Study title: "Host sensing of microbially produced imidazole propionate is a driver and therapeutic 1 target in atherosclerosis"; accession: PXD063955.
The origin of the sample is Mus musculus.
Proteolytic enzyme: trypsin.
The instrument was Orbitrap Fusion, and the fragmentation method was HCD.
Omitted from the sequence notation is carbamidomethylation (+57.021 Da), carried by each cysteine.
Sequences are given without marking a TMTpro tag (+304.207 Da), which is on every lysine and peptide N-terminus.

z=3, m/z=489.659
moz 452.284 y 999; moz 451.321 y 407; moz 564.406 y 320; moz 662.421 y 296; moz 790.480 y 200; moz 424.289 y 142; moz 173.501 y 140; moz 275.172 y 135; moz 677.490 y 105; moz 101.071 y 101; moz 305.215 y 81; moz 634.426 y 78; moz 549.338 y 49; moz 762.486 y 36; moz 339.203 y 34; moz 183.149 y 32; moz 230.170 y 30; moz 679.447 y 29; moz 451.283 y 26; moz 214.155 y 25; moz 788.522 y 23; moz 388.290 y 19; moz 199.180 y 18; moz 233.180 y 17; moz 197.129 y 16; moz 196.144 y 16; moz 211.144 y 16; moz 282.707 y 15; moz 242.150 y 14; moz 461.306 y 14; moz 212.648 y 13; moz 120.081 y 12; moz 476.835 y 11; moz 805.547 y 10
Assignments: y1 (451.321), y2 (564.406), y2^2 (282.707), y3 (677.490), b2 (549.338), b4 (790.480), a4 (762.486), immonium Q (101.071), immonium F (120.081), tag ion (305.215)
Matches:
1. PFQLLLK - 50%
2. LMLQLIK - 10%